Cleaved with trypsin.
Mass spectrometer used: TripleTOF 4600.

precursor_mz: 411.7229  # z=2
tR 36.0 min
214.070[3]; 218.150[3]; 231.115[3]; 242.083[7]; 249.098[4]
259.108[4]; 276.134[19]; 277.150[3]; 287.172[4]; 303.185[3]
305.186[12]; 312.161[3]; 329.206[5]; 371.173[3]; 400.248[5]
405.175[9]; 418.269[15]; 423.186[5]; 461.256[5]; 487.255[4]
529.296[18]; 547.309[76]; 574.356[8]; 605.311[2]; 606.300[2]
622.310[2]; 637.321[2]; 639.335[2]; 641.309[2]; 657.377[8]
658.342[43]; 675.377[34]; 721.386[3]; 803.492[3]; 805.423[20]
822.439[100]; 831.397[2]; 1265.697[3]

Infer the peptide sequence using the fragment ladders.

With a charge of 2+, the precursor at m/z 411.7229 amounts to 821.431 Da as a neutral molecule.

y series read C-terminus first; origin at water plus a proton (19.018):
y2 218.150: +199.132 = a gap that could be A + K
y3 305.186: +87.036 = S
y4 418.269: +113.083 = L/I
y5 547.309: +129.040 = E
y6 675.377: +128.068 = Q
Between the last y ion and the whole peptide (MH+): 147.06 = F

b series, read from the N-terminus, starting from a proton (1.007):
b2 276.134: +275.127 = a gap that could be F + Q, or K + M(+15.99)
b3 405.175: +129.041 = E

Reading, N- to C-terminus: FQELS<199.132> (unresolved stretches are given as masses). L is written for L/I.

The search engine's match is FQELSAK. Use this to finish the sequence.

199.132 = AK (calculated 199.132)
Its calculated mass is 821.428 Da, and the precursor gives 821.431.

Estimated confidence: 99%
Identified fragments: 218.150 -> y2+, 305.186 -> y3+, 418.269 -> y4+, 547.309 -> y5+, 675.377 -> y6+, 276.134 -> b2+, 405.175 -> b3+, 287.172 -> y3-H2O+, 400.248 -> y4-H2O+, 529.296 -> y5-H2O+, 658.342 -> y6-NH3+, 259.108 -> b2-NH3+, 822.439 -> p+